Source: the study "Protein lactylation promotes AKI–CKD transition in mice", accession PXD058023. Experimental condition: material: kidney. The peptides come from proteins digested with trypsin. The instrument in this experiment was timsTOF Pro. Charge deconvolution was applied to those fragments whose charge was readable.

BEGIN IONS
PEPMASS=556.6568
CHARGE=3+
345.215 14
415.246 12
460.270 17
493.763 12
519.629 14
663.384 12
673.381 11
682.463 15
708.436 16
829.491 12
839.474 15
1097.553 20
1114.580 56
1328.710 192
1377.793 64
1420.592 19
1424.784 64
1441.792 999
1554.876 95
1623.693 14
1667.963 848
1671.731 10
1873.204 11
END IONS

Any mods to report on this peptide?
Yep: hydroxyisobutyrylation on K4 and oxidation on M6.

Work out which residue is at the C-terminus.
Lysine [K].

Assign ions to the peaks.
{"345.215": "y3", "415.246": "b6++", "493.763": "y8++", "682.463": "b5", "708.436": "y6", "829.491": "b6", "839.474": "y7", "1097.553": "y9-NH3", "1114.580": "y9", "1328.710": "y10", "1377.793": "y11-CH4SO", "1424.784": "b11", "1441.792": "y11", "1554.876": "y12", "1667.963": "prec"}

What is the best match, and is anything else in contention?
LIIK[hydroxyisobutyryl]QM[Oxidation]MLIHTPK (confidence 0.85) / something unlisted (confidence 0.15)

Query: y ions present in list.
y3, y6, y7, y8, y9, y10, y11 and y12.

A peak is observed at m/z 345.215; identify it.
m/z 345.215 = y3; the last 3 residues (TPK), charge 1+.

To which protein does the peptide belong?
ATP synthase F(0) complex subunit a (Mtatp6, P00848), residues 52 to 64; number of other genes with the same peptide: 4.

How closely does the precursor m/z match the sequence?
Calc. m/z 556.6577, error -1.7 ppm.